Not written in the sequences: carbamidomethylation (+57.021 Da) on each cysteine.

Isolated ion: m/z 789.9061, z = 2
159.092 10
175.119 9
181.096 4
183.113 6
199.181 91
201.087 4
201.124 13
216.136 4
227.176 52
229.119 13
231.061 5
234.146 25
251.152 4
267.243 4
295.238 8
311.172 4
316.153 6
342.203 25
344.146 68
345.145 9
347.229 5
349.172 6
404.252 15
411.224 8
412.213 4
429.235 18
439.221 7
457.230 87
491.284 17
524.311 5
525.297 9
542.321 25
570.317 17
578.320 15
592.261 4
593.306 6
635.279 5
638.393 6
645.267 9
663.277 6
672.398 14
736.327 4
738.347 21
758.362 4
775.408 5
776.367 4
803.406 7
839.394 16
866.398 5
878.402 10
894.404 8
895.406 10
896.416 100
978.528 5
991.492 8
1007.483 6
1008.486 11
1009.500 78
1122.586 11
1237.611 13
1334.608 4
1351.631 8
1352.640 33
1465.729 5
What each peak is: 234.146 y2 +SK | 347.229 y3 +I | 404.252 y4 +G | 491.284 y5 +S | 578.320 y6 +S | 738.347 y7 +C | 839.394 y8 +T | 896.416 y9 +G | 1009.500 y10 +L | 1122.586 y11 +I | 1237.611 y12 +D | 1352.640 y13 +D | 1465.729 y14 +L | 227.176 b2 +IL | 342.203 b3 +D | 457.230 b4 +D | 570.317 b5 +I | 216.136 y2-H2O | 878.402 y9-H2O | 991.492 y10-H2O | 439.221 b4-H2O | 199.181 a2 | 429.235 a4 | 542.321 a5 | 183.113 int IS-H2O | 201.124 int IS | 229.119 int LD | 231.061 int DD | 344.146 int LDD
Candidate sequences: {"ILDDILGTCSSGISK": "99%"}
Modified residues: only the fixed ones
Elemental formula: C66H115N17O25S
Mass error: +0.4 ppm
Intensity explained: 78%
Cleavages seen: 13 of 14
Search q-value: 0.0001
Order taken from the database: S14-K15

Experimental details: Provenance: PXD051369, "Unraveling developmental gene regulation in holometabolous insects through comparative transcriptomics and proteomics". The sample was prepared from Bombyx mori. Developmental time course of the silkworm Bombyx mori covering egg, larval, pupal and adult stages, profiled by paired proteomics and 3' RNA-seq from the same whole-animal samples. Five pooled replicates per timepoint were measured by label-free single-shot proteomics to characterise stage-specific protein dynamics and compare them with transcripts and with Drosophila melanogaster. Experimental condition: material: whole animal; time: egg, freshly laid (white); stage: egg. Protease for the digest: trypsin. Spectra were acquired by HCD fragmentation; the instrument was Orbitrap Exploris 480.